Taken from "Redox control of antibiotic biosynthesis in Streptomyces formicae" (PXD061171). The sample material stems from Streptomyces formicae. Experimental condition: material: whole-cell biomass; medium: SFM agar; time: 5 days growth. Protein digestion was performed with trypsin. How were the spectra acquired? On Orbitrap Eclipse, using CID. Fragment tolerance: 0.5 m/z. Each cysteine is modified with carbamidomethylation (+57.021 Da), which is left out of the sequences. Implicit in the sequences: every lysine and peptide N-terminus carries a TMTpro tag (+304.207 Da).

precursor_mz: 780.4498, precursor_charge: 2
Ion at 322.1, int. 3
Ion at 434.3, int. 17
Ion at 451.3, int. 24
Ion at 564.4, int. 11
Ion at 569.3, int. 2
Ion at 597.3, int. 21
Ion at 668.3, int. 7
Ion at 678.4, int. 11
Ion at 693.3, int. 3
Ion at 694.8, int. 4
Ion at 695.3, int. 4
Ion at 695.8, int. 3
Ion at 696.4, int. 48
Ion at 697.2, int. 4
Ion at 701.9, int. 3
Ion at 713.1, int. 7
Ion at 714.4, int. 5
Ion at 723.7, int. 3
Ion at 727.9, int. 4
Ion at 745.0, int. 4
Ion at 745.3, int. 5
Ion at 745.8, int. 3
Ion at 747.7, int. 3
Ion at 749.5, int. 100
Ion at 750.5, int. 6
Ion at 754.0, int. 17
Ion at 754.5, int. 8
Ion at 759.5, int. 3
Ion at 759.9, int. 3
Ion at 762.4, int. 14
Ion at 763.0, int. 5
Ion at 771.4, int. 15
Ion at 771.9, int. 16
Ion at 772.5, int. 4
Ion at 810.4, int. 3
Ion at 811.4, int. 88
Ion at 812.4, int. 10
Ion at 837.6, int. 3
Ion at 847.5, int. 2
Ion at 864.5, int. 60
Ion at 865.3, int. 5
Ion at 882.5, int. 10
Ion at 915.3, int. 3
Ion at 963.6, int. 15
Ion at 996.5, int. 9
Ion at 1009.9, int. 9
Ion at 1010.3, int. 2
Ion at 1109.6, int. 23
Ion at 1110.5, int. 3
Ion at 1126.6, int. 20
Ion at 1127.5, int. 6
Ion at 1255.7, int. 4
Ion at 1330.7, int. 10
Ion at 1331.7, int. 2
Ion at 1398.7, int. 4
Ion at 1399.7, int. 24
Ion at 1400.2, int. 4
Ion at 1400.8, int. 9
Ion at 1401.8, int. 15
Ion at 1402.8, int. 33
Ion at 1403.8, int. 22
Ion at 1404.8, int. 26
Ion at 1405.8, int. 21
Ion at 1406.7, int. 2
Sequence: EYVDANIK
Reliability: moderate, 65%
Other possibilities: EYVDANLK (very weak, 30%)
Leucine and isoleucine cannot be told apart here.
Neutral mass: 1558.885 Da
Matched peaks for the first candidate:
y1 451.3
y2 564.4
y3 678.4
y4 749.5
y5 864.5
y6 963.6
y7 1126.6
b1 434.3
b2 597.3
b3 696.4
b4 811.4
b5 882.5
b6 996.5
b7 1109.6
y5-NH3 847.5
a2 569.3
a3 668.3
p-H2O^2 771.4
b3+i 697.2
y4+i 750.5
b4+i 812.4
y5+i 865.3
b7+i 1110.5
y7+i 1127.5